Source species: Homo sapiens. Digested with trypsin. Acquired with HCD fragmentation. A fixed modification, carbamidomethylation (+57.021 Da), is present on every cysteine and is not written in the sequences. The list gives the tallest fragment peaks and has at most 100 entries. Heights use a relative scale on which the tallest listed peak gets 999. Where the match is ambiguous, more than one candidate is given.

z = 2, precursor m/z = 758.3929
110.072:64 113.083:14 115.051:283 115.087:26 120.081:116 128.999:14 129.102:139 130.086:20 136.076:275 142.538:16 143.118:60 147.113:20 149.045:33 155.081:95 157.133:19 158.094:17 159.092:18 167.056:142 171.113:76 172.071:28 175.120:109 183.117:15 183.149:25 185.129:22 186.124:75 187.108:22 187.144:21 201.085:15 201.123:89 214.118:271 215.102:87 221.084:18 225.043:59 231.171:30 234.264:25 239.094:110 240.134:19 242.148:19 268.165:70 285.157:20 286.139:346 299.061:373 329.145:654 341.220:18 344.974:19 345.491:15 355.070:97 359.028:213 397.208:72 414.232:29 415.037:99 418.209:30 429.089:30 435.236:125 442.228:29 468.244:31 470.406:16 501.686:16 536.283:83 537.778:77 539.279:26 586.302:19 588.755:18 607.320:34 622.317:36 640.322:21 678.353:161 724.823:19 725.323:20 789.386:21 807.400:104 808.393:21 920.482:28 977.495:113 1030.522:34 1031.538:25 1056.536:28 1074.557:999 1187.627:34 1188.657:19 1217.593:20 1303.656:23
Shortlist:
1. (carb)-AVDIPGLEAATPYR [0.99]
Mass error: -1.1 ppm | Intensity explained: 61% | Bonds covered: 12 of 13 | Source protein: Tenascin (TNC, P24821) | Precursor neutral mass: 1514.771 Da
Assignments: 175.120 (y1) | 435.236 (y3) | 536.283 (y4) | 607.320 (y5) | 678.353 (y6) | 807.400 (y7) | 920.482 (y8) | 977.495 (y9) | 1074.557 (y10) | 537.778 (y10^2+) | 1187.627 (y11) | 115.051 (b1) | 214.118 (b2) | 329.145 (b3) | 442.228 (b4) | 539.279 (b5) | 158.094 (y1-NH3) | 418.209 (y3-NH3) | 789.386 (y7-H2O) | 1056.536 (y10-H2O) | 186.124 (a2) | 414.232 (a4) | 143.118 (internal GL-CO) | 155.081 (internal PG) | 171.113 (internal GL) | 187.108 (internal VD-CO) | 201.085 (internal EA) | 215.102 (internal VD) | 268.165 (internal IPG) | 397.208 (internal PGLE) | 468.244 (internal PGLEA) | 136.076 (imm(Y))